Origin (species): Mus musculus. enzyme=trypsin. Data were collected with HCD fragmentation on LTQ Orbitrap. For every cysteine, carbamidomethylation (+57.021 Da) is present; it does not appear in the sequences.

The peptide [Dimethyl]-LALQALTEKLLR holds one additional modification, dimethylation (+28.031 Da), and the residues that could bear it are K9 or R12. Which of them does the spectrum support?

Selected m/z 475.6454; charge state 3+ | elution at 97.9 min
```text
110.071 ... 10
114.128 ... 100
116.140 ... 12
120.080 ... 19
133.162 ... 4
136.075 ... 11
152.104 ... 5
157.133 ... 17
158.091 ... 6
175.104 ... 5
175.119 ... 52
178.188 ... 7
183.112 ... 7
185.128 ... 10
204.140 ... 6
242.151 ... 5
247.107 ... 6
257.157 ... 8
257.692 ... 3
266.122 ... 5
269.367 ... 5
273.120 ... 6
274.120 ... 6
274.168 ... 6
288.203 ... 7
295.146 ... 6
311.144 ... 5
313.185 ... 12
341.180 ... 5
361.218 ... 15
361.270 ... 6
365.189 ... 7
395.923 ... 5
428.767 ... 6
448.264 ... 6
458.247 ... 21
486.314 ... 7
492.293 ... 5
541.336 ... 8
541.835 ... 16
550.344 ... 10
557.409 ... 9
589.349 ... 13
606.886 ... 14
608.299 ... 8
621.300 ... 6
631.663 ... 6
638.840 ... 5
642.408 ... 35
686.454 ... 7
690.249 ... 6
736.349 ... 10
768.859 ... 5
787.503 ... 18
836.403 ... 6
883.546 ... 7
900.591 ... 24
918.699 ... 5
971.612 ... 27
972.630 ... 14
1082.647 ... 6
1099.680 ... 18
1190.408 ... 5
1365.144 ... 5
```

Assigned site K9: [Dimethyl]-LALQALTEK[Dimethyl]LLR. Putting the modification on K9 matches y1 at 175.119 and y2 at 288.203; putting it on R12 does not.

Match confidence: 0.90
Peaks accounted for: 114.128 a1, 157.133 internal-AL-CO, 158.091 y1-NH3, 175.119 y1, 185.128 internal-AL, 242.151 internal-LQ, 288.203 y2, 313.185 internal-ALQ, 486.314 y8(2+), 541.336 y9-H2O(2+), 541.835 y9-NH3(2+), 550.344 y9(2+), 557.409 y4, 606.886 y10(2+), 642.408 y11(2+), 686.454 y5, 787.503 y6, 883.546 y7-NH3, 900.591 y7, 971.612 y8, 1082.647 y9-NH3, 1099.680 y9